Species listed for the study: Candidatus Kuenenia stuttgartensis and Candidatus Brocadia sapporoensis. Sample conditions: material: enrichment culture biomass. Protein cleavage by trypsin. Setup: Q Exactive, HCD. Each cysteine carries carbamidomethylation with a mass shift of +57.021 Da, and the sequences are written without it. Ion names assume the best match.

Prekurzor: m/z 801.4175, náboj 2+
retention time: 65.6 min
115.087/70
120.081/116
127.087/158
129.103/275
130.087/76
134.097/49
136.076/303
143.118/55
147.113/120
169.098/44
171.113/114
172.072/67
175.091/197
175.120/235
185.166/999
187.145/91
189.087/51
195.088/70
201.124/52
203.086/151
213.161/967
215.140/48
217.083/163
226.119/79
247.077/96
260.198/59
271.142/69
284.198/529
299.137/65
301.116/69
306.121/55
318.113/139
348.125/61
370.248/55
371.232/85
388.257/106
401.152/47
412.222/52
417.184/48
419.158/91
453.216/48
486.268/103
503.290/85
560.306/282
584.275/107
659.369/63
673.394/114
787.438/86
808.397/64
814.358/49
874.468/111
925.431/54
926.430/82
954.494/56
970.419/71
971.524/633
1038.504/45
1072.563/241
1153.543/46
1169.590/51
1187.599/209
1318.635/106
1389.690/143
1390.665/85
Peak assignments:
129.103 y1-H2O
130.087 y1-NH3
143.118 int. VA-CO
147.113 y1
171.113 int. VA
175.091 int. AM-CO
185.166 a2
189.087 int. DT-CO
203.086 int. AM
213.161 b2
217.083 int. DT
247.077 int. MD
260.198 y2
284.198 b3
299.137 int. PSN
301.116 int. GDQ
318.113 int. AMD
348.125 int. MDT
370.248 y3-H2O
371.232 y3-NH3
388.257 y3
412.222 int. PSNL
417.184 int. VAMD
486.268 y9(2+)
503.290 y4
560.306 y5
673.394 y6
787.438 y7
874.468 y8
954.494 y9-NH3
971.524 y9
1072.563 y10
1169.590 y11-H2O
1187.599 y11
1318.635 y12
1389.690 y13
Putative peptide: IVAMDTPSNLGDQLK (99%)
Modifications: none | Theoretical neutral mass: 1600.8131 Da | Precursor mass error: +4.6 ppm | Bond coverage: 13 of 14 | From protein: Putative ABC-type transport system (ATPase component) (KsCSTR_20420, Q1Q2T1) | Neutral mass: 1600.820 Da | Stretches of unproven order: I1-V2